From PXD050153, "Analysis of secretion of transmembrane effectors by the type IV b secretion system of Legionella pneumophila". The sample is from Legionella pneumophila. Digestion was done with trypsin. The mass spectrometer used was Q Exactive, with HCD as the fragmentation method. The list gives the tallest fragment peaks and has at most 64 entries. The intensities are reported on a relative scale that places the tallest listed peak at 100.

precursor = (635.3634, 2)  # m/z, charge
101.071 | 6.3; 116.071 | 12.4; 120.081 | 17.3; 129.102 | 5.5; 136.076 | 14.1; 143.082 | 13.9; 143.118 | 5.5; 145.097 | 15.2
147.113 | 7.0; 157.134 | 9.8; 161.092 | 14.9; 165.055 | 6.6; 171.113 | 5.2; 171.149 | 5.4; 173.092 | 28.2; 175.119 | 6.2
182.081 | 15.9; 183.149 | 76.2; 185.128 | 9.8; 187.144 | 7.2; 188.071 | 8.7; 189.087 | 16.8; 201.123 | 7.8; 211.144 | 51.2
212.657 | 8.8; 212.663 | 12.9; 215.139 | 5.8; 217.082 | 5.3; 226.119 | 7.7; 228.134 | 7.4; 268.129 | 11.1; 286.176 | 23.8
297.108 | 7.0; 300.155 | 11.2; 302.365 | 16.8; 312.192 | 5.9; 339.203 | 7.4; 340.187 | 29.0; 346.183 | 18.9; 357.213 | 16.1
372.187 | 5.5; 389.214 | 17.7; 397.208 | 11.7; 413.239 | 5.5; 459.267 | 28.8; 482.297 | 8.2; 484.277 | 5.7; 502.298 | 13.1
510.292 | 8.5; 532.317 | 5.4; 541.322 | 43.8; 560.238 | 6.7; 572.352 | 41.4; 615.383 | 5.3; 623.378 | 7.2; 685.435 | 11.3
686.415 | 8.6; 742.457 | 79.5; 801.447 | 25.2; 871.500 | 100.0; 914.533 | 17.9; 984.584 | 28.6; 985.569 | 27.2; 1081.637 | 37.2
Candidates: {"STPLEGLLINGR": "very high"}
Modifications: none
Precursor error: +2.7 ppm
Cleavages seen: 9 of 11
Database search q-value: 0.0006
From protein: D-alanine--D-alanine ligase (ddl, Q5ZSA7)
Residues: 72-83
Observed mass: 1268.712 Da
Order not fixed by the main ion series: S1-T2, N10-G11
Fragment annotation: 143.12 internal GL-CO, 161.09 a2, 171.11 internal GL, 175.12 y1, 183.15 internal PL-CO, 189.09 b2, 211.14 internal PL, 228.13 internal IN, 268.13 b3-H2O, 300.16 internal LEG, 312.19 internal TPL, 340.19 internal PLE, 346.18 y3, 397.21 internal PLEG, 413.24 internal LEGL, 459.27 y4, 510.29 internal PLEGL, 532.32 y10-H2O 2+, 541.32 y10 2+, 572.35 y5, 623.38 internal PLEGLL, 685.44 y6, 742.46 y7, 871.50 y8, 984.58 y9, 1081.64 y10
Probable second peptide in the scan: TAIAIDAIINQK (2+), giving 147.11 y1, 173.09 b2, 286.18 b3, 357.21 b4, 389.21 y3, 502.30 y4, 615.38 y5, 686.42 y6, 801.45 y7, 914.53 y8, 985.57 y9